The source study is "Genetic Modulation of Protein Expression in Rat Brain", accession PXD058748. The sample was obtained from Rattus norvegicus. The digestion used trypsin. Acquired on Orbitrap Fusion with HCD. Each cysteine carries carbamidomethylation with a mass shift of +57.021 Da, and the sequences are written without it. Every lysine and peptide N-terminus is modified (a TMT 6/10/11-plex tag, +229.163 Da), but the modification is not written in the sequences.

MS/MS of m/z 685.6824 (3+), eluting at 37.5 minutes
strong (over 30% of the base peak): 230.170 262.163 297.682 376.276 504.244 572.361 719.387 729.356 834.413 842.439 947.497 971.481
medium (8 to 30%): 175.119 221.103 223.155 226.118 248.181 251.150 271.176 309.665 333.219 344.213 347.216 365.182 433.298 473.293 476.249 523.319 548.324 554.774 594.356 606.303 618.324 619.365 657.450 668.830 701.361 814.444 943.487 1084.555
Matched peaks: 175.119 is y1 +R, 606.303 is y5, 719.387 is y6 +L, 834.413 is y7 +D, 947.497 is y8 +L, 1084.555 is y9 +H, 344.213 is b1 +N, 504.244 is b2 +C, 729.356 is b4 +PQ, 842.439 is b5 +L, 971.481 is b6 +E, 554.774 is b7(2+) +H, 668.830 is b9(2+) +LD, 271.176 is y2-17, 476.249 is a2, 701.361 is a4, 814.444 is a5, 943.487 is a6, 223.155 is int HL-28, 226.118 is int PQ, 251.150 is int HL, 230.170 is cleaved tag
Putative peptide: NCPQLEHLDLTGCLR
Confidence: 99%
Close rivals: none
PTMs: only the fixed ones
Calculated mass: 2054.0240 Da
Mass error: +0.7 ppm
Bond coverage: 10 of 14
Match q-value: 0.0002
Protein match: F-box/LRR-repeat protein 15 (Fbxl15, D4ABB4)
Taxon: Rattus norvegicus
Observed mass: 2054.025 Da
Residues whose order the peaks leave open: P3-Q4, T11-L14